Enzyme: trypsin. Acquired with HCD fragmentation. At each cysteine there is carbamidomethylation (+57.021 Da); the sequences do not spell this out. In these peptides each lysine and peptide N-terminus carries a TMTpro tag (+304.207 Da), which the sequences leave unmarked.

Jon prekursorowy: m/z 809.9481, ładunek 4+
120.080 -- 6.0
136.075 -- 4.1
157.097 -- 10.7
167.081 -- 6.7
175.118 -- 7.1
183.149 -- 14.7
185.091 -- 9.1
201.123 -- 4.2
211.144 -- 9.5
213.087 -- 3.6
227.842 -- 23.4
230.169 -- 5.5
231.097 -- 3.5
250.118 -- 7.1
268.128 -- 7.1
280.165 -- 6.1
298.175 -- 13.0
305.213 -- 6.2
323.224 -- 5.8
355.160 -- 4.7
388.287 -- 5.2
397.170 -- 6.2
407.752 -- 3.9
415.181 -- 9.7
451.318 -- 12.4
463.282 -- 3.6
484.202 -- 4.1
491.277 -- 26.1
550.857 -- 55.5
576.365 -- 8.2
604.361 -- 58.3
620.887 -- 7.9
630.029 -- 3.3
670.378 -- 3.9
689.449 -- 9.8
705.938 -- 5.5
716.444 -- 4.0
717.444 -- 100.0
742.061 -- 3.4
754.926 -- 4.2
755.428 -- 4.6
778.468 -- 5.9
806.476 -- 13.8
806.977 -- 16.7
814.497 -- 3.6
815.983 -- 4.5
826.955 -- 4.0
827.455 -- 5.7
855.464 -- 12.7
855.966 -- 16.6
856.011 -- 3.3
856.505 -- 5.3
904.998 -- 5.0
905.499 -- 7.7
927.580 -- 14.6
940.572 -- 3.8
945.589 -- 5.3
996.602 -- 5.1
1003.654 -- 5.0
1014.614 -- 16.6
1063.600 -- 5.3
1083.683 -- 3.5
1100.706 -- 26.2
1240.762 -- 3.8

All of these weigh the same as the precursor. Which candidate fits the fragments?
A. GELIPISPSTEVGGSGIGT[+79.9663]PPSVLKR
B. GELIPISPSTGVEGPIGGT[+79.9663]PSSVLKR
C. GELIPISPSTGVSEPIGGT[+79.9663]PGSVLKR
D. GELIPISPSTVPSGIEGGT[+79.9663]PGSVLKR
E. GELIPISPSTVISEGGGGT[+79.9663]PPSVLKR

Result: A, GELIPISPSTEVGGSGIGT[+79.9663]PPSVLKR. Matched b and y ions: 14 for A, 8 for B, 7 for C, 7 for D and 10 for E.

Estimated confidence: near certain, 99%
Peak identities:
717.444 → b4
604.361 → b3
550.857 → y7^2
1100.706 → y7
491.277 → b2
806.977 → y14-H3PO4^2 isotope
1014.614 → b7
855.966 → y14^2 isotope
183.149 → int(IP-CO)
927.580 → b6
806.476 → y14-H3PO4^2
298.175 → int(PIS)
855.464 → y14^2
157.097 → int(VG)
689.449 → a4
415.181 → int(PSTE)
211.144 → int(IP)
185.091 → int(SP)
576.365 → a3
620.887 → y9-H3PO4^2
905.499 → y15^2 isotope
175.118 → y1
167.081 → int(SP-H2O)
305.213 → tag ion
280.165 → int(PIS-H2O)
827.455 → y13^2 isotope
705.938 → y11-H3PO4^2
856.505 → y15-H3PO4^2 isotope
996.602 → b7-H2O
904.998 → y15^2
1003.654 → y6
755.428 → y11^2 isotope
201.123 → int(IS)
754.926 → y11^2
826.955 → y13^2
1240.762 → y9-H3PO4
814.497 → b5
213.087 → int(TE-H2O)
463.282 → a2
1083.683 → y7-NH3
231.097 → int(TE)
856.011 → y15-H3PO4^2